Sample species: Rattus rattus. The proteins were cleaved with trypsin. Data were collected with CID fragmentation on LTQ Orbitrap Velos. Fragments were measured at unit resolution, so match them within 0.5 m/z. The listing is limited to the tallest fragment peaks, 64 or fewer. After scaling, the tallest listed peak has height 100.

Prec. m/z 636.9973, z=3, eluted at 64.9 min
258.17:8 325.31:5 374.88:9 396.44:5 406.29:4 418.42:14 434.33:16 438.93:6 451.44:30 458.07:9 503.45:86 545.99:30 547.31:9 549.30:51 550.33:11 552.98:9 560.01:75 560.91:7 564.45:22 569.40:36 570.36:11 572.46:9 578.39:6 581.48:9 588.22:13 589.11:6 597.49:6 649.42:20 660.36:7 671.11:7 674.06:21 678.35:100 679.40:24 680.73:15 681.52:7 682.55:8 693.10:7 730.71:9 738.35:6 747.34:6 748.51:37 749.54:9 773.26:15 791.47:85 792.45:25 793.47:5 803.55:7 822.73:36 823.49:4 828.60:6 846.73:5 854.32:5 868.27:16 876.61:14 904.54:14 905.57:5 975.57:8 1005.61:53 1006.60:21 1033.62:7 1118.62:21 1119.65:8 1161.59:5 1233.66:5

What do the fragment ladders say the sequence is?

Precursor m/z = 636.9973, charge = 3+, neutral mass = 1907.970 Da.

Here is the y series, read from the C-terminus and starting from water plus a proton (19.018):
y? 434.33: +415.31 = an open gap
y? 549.30: +114.97 = D
y? 678.35: +129.05 = E
y? 791.47: +113.12 = L/I
y? 904.54: +113.07 = L/I
y? 1033.62: +129.08 = E
y? 1161.59: +127.97 = Q
Delta (MH+ - last y): 747.39 = an open gap

The b series is read from the N-terminus and starts from a proton (1.007):
b1 418.42: +417.41 = L/I with the terminal +304.21
b2 578.39: +159.97 = C(+57.02)
b3 649.42: +71.03 = A
b4 748.51: +99.09 = V
b5 876.61: +128.10 = Q
b6 1005.61: +129.00 = E
b7 1118.62: +113.01 = L/I

That gives (itraq8)-LC(cam)AVQELLED<gap 415.31>; these steps do not settle the rest. L is written for L/I.

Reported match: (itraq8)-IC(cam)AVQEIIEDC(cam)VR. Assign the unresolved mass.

C(cam)VR accounts for the 415.31 gap (calc. 415.200).
Whole peptide: calculated 1907.975 Da, measured 1907.970.

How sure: 99%
Peak identities: 374.88: b4^2+ | 396.44: y6^2+ | 418.42: b1 | 434.33: y3 | 503.45: b6^2+ | 549.30: y4 | 550.33: y4 M+1 | 560.01: b7^2+ | 572.46: y9-H2O^2+ | 578.39: b2 | 581.48: y9^2+ | 649.42: b3 | 660.36: y5-H2O | 678.35: y5 | 679.40: y5 M+1 | 748.51: b4 | 749.54: b4 M+1 | 791.47: y6 | 792.45: y6 M+1 | 868.27: b12^2+ | 876.61: b5 | 904.54: y7 | 905.57: y7 M+1 | 1005.61: b6 | 1006.60: b6 M+1 | 1033.62: y8 | 1118.62: b7 | 1119.65: b7 M+1 | 1161.59: y9